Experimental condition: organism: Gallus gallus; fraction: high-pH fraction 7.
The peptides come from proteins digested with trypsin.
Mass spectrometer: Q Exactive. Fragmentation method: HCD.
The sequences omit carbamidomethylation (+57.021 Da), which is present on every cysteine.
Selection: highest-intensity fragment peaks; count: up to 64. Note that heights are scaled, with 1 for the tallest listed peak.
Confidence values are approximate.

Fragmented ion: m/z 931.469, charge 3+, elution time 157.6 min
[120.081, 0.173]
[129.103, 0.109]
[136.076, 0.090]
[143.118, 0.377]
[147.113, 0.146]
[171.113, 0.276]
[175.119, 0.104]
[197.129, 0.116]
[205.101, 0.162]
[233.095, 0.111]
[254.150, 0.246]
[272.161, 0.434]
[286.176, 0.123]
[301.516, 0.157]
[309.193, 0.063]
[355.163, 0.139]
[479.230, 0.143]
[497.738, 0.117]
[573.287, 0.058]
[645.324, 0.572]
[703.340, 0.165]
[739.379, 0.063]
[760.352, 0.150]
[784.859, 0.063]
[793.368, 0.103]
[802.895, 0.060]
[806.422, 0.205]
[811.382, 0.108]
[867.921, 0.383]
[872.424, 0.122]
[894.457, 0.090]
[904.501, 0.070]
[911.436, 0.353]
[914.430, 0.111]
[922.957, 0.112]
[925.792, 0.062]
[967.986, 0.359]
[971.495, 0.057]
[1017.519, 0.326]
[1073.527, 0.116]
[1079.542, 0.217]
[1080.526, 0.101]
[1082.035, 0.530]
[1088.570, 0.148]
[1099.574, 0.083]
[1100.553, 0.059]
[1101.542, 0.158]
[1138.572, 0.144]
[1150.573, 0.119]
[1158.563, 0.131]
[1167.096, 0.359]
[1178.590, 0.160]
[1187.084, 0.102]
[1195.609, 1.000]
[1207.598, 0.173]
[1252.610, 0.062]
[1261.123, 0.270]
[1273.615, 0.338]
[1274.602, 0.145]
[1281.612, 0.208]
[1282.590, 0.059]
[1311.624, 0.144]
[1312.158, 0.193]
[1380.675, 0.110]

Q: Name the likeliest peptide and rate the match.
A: GLTMGGLEVISITDNTPVPHN(deam)GCRPR (confidence 98%)

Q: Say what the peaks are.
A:
143.118 a_2
171.113 b_2
175.119 y_1
197.129 PV internal
205.101 TM-CO internal
233.095 TM internal
254.150 b_3-H2O
272.161 b_3
497.738 y_8++
645.324 y_5
703.340 y_12++
760.352 y_6
811.382 y_14++
867.921 y_15++
911.436 y_16++
925.792 p-NH3+++
967.986 y_17++
1017.519 y_18++
1073.527 y_19-NH3++
1082.035 y_19++
1138.572 y_20++
1158.563 y_21-NH3++
1167.096 y_21++
1187.084 y_22-NH3++
1195.609 y_22++
1252.610 b_24-NH3++
1261.123 b_24++
1273.615 y_11-H2O
1274.602 y_11-NH3
1311.624 y_24++

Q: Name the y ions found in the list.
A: y1, y5, y6, y8, y12, y14, y15, y16, y17, y18, y19, y20, y21, y22 and y24.